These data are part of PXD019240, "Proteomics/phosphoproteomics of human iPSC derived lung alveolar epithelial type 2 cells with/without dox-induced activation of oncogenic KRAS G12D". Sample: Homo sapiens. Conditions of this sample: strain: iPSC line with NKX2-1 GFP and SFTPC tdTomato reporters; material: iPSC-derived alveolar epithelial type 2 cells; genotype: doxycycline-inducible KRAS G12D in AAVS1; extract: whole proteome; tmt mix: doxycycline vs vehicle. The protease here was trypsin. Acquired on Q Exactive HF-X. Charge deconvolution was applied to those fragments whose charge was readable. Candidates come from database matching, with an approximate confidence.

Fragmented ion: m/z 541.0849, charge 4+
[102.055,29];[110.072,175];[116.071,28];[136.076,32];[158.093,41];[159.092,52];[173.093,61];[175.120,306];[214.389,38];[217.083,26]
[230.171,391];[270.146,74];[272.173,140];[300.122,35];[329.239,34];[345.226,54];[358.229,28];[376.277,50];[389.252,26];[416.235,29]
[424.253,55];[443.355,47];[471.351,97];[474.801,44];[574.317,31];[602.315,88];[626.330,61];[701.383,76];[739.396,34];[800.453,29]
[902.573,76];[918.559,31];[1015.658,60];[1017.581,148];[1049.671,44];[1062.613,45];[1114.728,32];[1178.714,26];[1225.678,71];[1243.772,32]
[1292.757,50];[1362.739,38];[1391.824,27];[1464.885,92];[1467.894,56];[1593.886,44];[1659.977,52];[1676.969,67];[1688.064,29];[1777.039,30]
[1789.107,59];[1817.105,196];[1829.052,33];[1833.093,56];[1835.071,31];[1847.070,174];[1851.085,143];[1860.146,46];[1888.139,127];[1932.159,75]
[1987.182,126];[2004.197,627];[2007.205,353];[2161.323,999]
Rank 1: [+229.1629]-VSK[+229.1629]ELVEK[+229.1629]SEAVR [99%]
Calculated monoisotopic mass: 2160.3087 Da | Cleavages seen: 9 of 12 | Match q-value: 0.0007 | Neutral mass: 2160.310 Da | Residues whose order the peaks leave open: S2-E4, K8-S9
Labelled peaks:
| m/z | ion |
|---|---|
| 102.055 | E immonium |
| 158.093 | y1-NH3 |
| 175.120 | y1 |
| 230.171 | intact tag |
| 329.239 | b1 |
| 345.226 | y3 |
| 902.573 | b4 |
| 918.559 | y6 |
| 1015.658 | b5 |
| 1114.728 | b6 |
| 1243.772 | b7 |
| 1688.064 | b9 |
| 1789.107 | a10 |
| 1817.105 | b10 |
| 1833.093 | y12 |
| 1860.146 | a11 |
| 1888.139 | b11 |
| 2161.323 | p |